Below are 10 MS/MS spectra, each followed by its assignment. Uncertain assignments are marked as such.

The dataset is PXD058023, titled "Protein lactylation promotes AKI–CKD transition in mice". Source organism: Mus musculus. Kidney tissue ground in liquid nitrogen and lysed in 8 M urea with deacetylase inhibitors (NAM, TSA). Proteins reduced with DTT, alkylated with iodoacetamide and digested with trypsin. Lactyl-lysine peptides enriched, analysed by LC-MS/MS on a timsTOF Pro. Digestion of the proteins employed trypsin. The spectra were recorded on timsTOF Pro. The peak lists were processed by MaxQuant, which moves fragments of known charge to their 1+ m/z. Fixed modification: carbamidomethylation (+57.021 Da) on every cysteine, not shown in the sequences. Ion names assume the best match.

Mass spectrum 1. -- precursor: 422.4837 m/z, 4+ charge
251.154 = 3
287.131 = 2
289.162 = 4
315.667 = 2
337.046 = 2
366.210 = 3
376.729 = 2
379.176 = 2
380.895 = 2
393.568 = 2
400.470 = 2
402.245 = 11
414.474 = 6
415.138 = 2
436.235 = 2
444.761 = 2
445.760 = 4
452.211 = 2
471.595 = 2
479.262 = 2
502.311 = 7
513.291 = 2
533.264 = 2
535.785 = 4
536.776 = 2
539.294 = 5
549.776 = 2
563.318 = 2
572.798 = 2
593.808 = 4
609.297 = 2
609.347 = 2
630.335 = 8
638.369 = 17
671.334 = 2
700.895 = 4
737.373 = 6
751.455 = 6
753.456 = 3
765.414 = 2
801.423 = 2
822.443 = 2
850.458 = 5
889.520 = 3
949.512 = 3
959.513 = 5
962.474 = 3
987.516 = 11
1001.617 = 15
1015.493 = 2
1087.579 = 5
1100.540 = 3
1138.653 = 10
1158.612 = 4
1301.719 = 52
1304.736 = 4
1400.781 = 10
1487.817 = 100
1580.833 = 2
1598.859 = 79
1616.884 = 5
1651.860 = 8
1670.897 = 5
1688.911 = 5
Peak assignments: 289.16 y3 +GGR; 402.25 y4 +L; 638.37 y6 +HV; 751.46 y7 +I; 251.15 y7+++; 444.76 y8++ +H; 1138.65 y10 +HL; 1301.72 y11 +Y; 1400.78 y12 +V; 700.90 y12++; 1487.82 y13 +S; 539.29 y14+++ +Q; 287.13 b3 +AQS; 593.81 b10++; 1598.86 y14-NH3
Top candidate: AQSVYHLHIHVLGGR
Reliability: very high

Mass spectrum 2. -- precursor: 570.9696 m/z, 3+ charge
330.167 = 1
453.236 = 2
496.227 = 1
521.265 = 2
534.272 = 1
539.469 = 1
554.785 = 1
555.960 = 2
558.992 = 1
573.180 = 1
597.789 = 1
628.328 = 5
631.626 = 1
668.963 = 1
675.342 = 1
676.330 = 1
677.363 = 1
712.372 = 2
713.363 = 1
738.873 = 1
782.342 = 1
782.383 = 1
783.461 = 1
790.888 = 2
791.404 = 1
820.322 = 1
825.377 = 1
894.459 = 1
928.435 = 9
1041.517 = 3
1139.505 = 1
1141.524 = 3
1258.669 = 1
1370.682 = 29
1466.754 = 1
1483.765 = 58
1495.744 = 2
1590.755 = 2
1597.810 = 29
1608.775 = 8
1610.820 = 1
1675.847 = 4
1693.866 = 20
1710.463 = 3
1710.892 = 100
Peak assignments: 928.44 y8; 1041.52 y9 +I; 521.27 y9++; 628.33 y10++ +K[hydroxyisobutyryl]; 1370.68 y11 +D; 1483.77 y12 +I; 1597.81 y13 +N; 783.46 b6; 330.17 y3-NH3; 790.89 y13-NH3++; 1710.89 p
Top candidate: LNIDK[hydroxyisobutyryl]ISEHVEEAK
Reliability: high

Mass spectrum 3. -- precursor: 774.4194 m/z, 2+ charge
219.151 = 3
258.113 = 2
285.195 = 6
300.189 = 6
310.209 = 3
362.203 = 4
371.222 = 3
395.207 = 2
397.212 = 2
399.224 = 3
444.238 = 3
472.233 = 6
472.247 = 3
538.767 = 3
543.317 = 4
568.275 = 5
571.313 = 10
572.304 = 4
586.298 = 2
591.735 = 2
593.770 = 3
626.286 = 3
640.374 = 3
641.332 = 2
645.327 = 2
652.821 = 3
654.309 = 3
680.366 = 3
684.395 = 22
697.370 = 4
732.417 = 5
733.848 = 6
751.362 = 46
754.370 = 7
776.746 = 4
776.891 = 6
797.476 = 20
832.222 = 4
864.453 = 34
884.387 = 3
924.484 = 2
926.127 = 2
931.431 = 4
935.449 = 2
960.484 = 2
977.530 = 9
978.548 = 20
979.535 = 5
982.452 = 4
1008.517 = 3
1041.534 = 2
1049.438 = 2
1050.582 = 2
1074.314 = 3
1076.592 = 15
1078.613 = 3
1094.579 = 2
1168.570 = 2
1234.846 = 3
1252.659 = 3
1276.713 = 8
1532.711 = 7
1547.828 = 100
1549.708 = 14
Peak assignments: 362.20 y4; 654.31 y6 +EY; 751.36 y7 +P; 864.45 y8 +L; 977.53 y9 +L; 1076.59 y10 +V; 1276.71 y11 +K[Lactyl]; 472.25 b4; 571.31 b5 +V; 684.40 b6 +L; 797.48 b7 +L; 543.32 a5; 1547.83 p
Top candidate: VGDK[Lactyl]VLLPEYGGTK
Reliability: moderate

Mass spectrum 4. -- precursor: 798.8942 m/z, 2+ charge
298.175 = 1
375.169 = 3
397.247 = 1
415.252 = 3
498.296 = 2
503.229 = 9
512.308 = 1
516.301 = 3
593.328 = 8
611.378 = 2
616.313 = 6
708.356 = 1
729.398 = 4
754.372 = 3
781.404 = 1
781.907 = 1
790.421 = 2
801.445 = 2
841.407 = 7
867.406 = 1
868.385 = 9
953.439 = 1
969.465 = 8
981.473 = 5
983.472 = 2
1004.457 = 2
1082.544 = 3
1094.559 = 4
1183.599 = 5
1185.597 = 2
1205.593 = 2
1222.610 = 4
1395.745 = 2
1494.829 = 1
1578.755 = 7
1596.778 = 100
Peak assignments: 593.33 y5; 708.36 y6 +D; 868.39 y7 +C; 981.47 y8 +I; 1094.56 y9 +L; 1222.61 y10 +Q; 375.17 b2 +CK[hydroxyisobutyryl]; 503.23 b3 +Q; 616.31 b4 +L; 729.40 b5 +I; 1004.46 b7 +CD; 1205.59 y10-NH3; 1596.78 p
Top candidate: CK[hydroxyisobutyryl]QLICDPSYVK
Reliability: high

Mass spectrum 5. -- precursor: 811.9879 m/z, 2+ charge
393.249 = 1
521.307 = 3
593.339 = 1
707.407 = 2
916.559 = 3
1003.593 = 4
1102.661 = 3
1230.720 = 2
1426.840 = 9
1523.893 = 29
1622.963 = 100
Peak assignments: 593.34 y4; 916.56 y7 +PLI; 1003.59 y8 +S; 1102.66 y9 +V; 1230.72 y10 +Q; 1426.84 y12 +PV; 1523.89 y13 +P; 393.25 b4; 521.31 b5 +Q; 707.41 b7 +VS; 1622.96 p
Top candidate: VPPVQVSPLIK[hydroxyisobutyryl]FGR
Reliability: moderate

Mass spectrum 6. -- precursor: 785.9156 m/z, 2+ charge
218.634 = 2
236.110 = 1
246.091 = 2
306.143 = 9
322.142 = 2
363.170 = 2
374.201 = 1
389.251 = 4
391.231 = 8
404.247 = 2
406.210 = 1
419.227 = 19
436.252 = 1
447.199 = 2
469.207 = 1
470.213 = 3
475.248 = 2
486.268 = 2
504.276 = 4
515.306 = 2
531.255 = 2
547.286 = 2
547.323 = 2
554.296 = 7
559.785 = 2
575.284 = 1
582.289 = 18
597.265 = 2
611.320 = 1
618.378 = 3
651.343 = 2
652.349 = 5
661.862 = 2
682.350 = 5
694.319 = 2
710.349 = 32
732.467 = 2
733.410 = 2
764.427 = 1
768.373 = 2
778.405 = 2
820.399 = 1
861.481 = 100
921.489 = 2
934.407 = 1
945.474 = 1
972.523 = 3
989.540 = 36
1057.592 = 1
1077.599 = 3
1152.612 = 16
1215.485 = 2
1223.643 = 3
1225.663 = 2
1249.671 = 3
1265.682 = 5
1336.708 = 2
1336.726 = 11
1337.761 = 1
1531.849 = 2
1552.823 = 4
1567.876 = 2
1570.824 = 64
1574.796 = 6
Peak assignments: 389.25 y2 +K[hydroxyisobutyryl]R; 504.28 y3 +D; 651.34 y4 +F; 764.43 y5 +L; 861.48 y6 +P; 989.54 y7 +Q; 1152.61 y8 +Y; 1265.68 y9 +L; 1336.73 y10 +A; 306.14 b3 +YAA; 419.23 b4 +L; 582.29 b5 +Y; 710.35 b6 +Q; 486.27 y3-H2O; 391.23 a4; 554.30 a5; 682.35 a6; 1570.82 p
Top candidate: YAALYQPLFDK[hydroxyisobutyryl]R
Reliability: high

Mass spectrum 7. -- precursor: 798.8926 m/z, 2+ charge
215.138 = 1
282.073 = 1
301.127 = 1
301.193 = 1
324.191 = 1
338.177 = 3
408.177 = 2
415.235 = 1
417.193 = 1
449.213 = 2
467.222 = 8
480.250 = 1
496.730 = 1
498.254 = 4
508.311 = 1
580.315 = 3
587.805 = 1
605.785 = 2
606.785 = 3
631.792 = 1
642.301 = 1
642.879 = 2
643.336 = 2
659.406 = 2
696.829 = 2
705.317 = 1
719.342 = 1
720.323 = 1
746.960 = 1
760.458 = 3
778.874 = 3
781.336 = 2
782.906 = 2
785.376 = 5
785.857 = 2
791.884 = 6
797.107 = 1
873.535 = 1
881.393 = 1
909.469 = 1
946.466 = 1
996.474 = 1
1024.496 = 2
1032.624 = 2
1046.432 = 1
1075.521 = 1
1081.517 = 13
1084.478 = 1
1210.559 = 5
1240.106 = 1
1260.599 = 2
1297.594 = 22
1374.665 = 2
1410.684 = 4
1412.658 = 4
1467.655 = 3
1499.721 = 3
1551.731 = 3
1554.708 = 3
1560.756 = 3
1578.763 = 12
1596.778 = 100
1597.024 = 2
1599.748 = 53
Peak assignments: 467.22 y3 +EYR; 580.32 y4 +I; 909.47 y6 +DK[hydroxyisobutyryl]; 1024.50 y7 +D; 1081.52 y8 +G; 1210.56 y9 +E; 605.79 y9++; 1297.59 y10 +S; 1410.68 y11 +I; 449.21 y3-H2O; 498.25 b5-H2O; 1596.78 p
Top candidate: VSISEGDDK[hydroxyisobutyryl]IEYR
Reliability: high

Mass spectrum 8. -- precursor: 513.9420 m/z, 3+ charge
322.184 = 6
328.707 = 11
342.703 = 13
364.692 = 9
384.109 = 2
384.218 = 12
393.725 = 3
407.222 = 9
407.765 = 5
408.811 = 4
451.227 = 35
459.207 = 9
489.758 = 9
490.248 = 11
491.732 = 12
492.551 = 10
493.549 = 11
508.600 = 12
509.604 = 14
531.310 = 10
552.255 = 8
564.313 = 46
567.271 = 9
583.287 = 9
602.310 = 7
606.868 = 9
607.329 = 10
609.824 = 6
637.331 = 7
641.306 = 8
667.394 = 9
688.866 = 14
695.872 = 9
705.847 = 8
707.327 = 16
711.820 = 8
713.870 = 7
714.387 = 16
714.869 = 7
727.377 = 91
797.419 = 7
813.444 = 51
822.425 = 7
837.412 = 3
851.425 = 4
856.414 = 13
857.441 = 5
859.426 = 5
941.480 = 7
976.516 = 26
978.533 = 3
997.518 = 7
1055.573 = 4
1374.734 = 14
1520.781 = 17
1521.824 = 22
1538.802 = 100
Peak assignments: 322.18 y2 +FR; 451.23 y3 +E; 564.31 y4 +L; 727.38 y5 +Y; 856.41 y6 +E; 713.87 y10++; 342.70 b5++; 813.44 b6 +E; 407.22 b6++; 976.52 b7 +Y; 609.82 b9++ +LE; 641.31 y9-NH3++
Top candidate: LKNNK[hydroxyisobutyryl]EYLEFR
Reliability: high

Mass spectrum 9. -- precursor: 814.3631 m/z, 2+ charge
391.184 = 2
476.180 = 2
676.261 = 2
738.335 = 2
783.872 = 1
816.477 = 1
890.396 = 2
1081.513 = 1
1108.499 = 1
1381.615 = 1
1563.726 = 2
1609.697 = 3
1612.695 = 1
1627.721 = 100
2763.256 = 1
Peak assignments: 391.18 y3 +EDK; 738.34 y6 +FAE; 1081.51 y8 +EK[hydroxyisobutyryl]; 1381.62 y11 +NDA; 476.18 b4; 676.26 b6 +AE; 890.40 b7 +K[hydroxyisobutyryl]; 1108.50 b9 +FA; 1627.72 p
Top candidate: M[Oxidation]VNDAEK[hydroxyisobutyryl]FAEEDK
Reliability: low

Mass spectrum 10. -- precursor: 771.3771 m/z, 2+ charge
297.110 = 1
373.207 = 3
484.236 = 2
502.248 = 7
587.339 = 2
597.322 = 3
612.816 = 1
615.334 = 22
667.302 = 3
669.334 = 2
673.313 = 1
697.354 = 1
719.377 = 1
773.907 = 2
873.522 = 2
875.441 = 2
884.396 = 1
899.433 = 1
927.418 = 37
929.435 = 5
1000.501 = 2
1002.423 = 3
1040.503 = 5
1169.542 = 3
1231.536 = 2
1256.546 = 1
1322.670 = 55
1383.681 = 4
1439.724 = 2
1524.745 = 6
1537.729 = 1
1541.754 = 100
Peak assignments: 667.30 y5; 927.42 y7 +PY; 1040.50 y8 +I; 1169.54 y9 +E; 1383.68 y10 +K[hydroxyisobutyryl]; 373.21 b3 +TGK[hydroxyisobutyryl]; 502.25 b4 +E; 615.33 b5 +I; 875.44 b7 +PY; 484.24 b4-H2O; 597.32 b5-H2O; 587.34 a5
Top candidate: TGK[hydroxyisobutyryl]EIPYTFEDR
Reliability: low